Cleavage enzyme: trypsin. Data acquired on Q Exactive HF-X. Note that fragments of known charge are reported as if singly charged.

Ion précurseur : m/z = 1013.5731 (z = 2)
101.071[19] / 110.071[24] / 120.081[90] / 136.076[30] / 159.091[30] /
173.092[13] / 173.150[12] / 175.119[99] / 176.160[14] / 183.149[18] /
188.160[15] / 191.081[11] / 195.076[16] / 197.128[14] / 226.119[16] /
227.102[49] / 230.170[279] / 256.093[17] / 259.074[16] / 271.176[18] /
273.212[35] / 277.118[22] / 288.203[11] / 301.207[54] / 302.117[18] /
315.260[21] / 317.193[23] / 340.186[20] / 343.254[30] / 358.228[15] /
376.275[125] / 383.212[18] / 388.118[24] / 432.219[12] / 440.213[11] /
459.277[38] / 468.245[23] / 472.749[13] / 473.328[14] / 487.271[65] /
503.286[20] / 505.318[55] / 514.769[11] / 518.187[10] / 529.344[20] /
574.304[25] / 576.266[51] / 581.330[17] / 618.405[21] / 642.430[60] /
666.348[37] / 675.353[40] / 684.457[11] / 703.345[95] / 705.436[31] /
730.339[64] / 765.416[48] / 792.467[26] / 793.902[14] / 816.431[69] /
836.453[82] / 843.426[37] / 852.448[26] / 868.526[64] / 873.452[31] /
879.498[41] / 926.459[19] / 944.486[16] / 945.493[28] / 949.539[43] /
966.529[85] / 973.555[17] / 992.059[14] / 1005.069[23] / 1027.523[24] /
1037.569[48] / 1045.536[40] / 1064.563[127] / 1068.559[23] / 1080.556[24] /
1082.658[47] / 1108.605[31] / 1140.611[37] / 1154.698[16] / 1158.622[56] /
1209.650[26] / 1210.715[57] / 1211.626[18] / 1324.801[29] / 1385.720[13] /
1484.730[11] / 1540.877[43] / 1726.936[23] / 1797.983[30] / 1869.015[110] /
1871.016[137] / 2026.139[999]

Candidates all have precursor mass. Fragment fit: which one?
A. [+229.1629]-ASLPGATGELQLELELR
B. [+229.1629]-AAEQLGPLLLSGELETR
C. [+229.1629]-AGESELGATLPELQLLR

Candidate C, [+229.1629]-AGESELGATLPELQLLR. Matched b and y ions stand at 3 for A, 2 for B and 17 for C.

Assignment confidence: 99%
Matched peaks: 101.071 -> Q immonium | 175.119 -> y1 | 230.170 -> cleaved tag | 271.176 -> y2-NH3 | 273.212 -> a1 | 288.203 -> y2 | 301.207 -> b1 | 340.186 -> LPE internal | 358.228 -> b2 | 459.277 -> a3 | 468.245 -> PELQ internal | 487.271 -> b3 | 529.344 -> y4 | 574.304 -> b4 | 581.330 -> PELQL internal | 642.430 -> y5 | 675.353 -> a5 | 703.345 -> b5 | 816.431 -> b6 | 868.526 -> y7 | 873.452 -> b7 | 944.486 -> b8 | 1005.069 -> parent-NH3(2+) | 1027.523 -> b9-H2O | 1045.536 -> b9 | 1082.658 -> y9 | 1140.611 -> b10-H2O | 1158.622 -> b10 | 1210.715 -> y11 | 2026.139 -> parent